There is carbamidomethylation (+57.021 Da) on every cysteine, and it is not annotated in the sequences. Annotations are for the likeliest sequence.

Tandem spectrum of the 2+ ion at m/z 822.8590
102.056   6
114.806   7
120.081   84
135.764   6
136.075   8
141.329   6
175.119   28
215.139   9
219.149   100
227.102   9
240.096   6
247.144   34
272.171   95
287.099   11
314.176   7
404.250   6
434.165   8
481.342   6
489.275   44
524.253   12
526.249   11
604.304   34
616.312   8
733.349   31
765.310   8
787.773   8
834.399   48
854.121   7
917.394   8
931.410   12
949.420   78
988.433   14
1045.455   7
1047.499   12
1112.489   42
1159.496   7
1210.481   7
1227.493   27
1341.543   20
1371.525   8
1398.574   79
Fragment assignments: y1 (175.12); y5 (489.28); y6 (604.30); y7 (733.35); y8 (834.40); y9 (949.42); y10 (1112.49); y11 (1227.49); y12 (1341.54); y13 (1398.57); b2 (247.14); b13 (1371.53); y3-NH3 (314.18); y9-H2O (931.41); y11-NH3 (1210.48); a2 (219.15); GND internal (287.10); FGND internal (434.17); imm E (102.06); imm F (120.08); imm Y (136.08)
Sequences that fit:
- VFGNDYDTEDGTGVR, 99%
Chemical formula: C69H101N19O28
Calculated monoisotopic mass: 1643.7063 Da
Matched intensity: 74%
Bonds covered: 11 of 14
Measured neutral mass: 1643.703 Da
Order taken from the database: V1-F2, G11-G13

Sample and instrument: The sample was prepared from Homo sapiens. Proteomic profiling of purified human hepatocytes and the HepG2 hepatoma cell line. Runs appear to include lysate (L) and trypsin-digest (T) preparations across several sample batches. Experimental condition: method: Q Exactive, LC-MS/MS. Fragment ions were generated by HCD.